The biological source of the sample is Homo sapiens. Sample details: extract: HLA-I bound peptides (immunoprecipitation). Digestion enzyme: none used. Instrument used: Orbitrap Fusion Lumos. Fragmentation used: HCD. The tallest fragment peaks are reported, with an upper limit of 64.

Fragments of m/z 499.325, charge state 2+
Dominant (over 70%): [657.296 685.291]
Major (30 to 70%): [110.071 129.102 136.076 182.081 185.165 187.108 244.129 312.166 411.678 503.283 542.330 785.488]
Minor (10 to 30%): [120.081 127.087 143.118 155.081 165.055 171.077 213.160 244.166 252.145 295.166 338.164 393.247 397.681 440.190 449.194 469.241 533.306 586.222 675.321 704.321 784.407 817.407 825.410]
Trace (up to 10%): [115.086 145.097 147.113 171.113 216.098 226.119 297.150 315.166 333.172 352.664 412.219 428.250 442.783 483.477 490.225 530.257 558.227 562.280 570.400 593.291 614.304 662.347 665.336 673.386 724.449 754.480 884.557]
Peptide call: IVSQVKVPK
Confidence: 0.98
Modified residues: none
Elemental formula: C46H84N12O12
Calculated monoisotopic mass: 996.6332 Da
Intensity explained: 20%
Bond coverage: 5 of 8
Source protein: Ubiquitin-like modifier-activating enzyme 1 (UBA1, P22314)
Position in protein: 291-299
Protein's organism: Homo sapiens
Observed mass: 996.635 Da
Residues whose order the peaks leave open: S3-Q4, V5-V7
Peak assignments: y1-H2O 129.102 | y1 147.113 | a2 185.165 | b2 213.160 | y2 244.166 | y7 2+ 393.247 | b4 428.250 | y8 2+ 442.783 | y5 570.400 | b7 754.480 | y7 785.488 | y8 884.557